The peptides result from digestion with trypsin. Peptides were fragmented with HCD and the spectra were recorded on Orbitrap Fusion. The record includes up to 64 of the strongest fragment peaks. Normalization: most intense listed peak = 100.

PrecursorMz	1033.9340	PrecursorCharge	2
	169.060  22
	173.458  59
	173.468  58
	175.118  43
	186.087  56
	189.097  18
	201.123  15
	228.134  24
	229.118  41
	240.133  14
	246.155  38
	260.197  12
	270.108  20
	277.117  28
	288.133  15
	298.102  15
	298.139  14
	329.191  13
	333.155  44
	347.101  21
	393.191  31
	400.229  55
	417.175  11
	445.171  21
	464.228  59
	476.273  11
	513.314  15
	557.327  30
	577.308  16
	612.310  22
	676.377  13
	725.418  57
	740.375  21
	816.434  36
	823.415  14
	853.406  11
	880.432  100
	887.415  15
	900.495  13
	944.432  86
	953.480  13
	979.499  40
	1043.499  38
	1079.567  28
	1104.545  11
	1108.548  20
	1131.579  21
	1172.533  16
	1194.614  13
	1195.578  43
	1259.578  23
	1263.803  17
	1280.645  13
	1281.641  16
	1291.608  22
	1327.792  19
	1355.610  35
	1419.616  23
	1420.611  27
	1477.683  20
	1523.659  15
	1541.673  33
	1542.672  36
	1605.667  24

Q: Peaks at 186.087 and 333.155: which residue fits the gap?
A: Subtraction gives 147.068, which matches the residue mass of phenylalanine (F) (147.068).

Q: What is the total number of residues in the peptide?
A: 18 amino acid residues.

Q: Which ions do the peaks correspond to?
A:
b2-NH3	169.060
y1	175.118
b2	186.087
y2	246.155
y3-CH4SO	329.191
b3	333.155
int. GEC(cam)	347.101
y3	393.191
y4-CH4SO	400.229
b4-NH3	445.171
y4	464.228
y5-CH4SO	513.314
y5	577.308
y6-CH4SO	676.377
y6	740.375
y7-CH4SO	823.415
y8-CH4SO	880.432
y7	887.415
y8	944.432
y9-CH4SO	979.499
y9	1043.499
y10-CH4SO	1108.548
y10	1172.533
y11-CH4SO	1195.578
y11	1259.578
y12-CH4SO	1355.610
y12	1419.616
y12 13C	1420.611
y14-CH4SO	1541.673
y14-CH4SO 13C	1542.672
y14	1605.667

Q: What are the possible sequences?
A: ANFEGEC(cam)SEVGM(ox)YLAM(ox)AR, very high

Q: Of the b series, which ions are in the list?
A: b2 and b3.

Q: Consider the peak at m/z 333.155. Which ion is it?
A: m/z 333.155 is b3: the first 3 residues (ANF), charge 1+.